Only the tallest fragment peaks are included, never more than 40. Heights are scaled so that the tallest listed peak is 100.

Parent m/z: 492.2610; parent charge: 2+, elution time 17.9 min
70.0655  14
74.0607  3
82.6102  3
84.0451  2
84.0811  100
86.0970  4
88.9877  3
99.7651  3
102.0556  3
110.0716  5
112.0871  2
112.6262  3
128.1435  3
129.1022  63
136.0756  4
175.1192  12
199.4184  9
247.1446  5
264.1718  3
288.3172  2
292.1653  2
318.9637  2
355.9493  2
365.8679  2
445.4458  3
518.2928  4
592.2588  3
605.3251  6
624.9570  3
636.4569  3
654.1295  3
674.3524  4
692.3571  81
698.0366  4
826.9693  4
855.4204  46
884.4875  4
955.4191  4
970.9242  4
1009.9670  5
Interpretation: KYSSTIER
How sure: very high
Modifications: none; Formula: C42H70N12O15; Theoretical neutral mass: 982.5084 Da; Matched intensity: 63%; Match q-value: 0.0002; Source protein: Myeloid-derived growth factor (A0A5K4F7H2); Residues: 34-41; Order taken from the database: T5-E7
Peak annotations:
84.0811: imm. K-17
692.3571: y6
855.4204: y7
175.1192: y1
605.3251: y5
86.0970: imm. L/I
518.2928: y4
136.0756: imm. Y
674.3524: y6-18
74.0607: imm. T
102.0556: imm. E
264.1718: a2
292.1653: b2
112.0871: imm. R-17
84.0451: imm. E-18

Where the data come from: Taxon: Schistosoma mansoni. Recorded for this sample: material: esophageal fragment; time: adult, 45 days after mouse infection. The protease here was trypsin.